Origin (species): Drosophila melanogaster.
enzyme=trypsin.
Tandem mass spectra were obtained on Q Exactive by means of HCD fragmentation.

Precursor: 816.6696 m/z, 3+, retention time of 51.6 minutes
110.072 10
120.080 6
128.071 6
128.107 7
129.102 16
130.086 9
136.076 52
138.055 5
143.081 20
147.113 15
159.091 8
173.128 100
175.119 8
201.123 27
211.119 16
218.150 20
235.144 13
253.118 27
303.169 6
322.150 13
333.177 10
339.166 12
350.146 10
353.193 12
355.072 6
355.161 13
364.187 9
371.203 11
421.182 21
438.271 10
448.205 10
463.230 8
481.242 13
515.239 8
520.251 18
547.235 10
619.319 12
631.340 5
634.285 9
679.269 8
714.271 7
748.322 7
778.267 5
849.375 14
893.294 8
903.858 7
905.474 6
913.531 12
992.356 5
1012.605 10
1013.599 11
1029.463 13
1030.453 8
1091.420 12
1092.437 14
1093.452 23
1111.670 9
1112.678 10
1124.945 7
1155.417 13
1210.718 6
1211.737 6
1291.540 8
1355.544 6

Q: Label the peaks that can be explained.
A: y_1 (147.113), y_2 (218.150), y_3 (333.177), y_4 (448.205), y_5 (634.285), y_6 (748.322), y_7 (849.375), y_9++ (547.235), b_2 (201.123), b_3 (364.187), b_11 (1355.544), y_1-H2O (129.102), y_1-NH3 (130.086), y_9-CH4SO (1029.463), y_9-CH4SO++ (515.239), b_11-CH4SO (1291.540), a_2 (173.128), immonium Y (136.076), immonium W (159.091)

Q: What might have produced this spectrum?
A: SIYVDM[Oxidation]RDEDDPM[Oxidation]TNWDDAK
ID confidence: almost certain
Lower-ranked matches: none found

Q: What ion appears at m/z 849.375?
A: That's y_7 at m/z 849.375, in other words the last 7 residues (TNWDDAK), charge 1+.

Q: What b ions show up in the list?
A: b2, b3 and b11.

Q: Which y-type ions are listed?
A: y1, y2, y3, y4, y5, y6, y7 and y9.

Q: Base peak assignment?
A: At m/z 173.128: a_2, corresponding to the first 2 residues (SI), charge 1+, minus CO.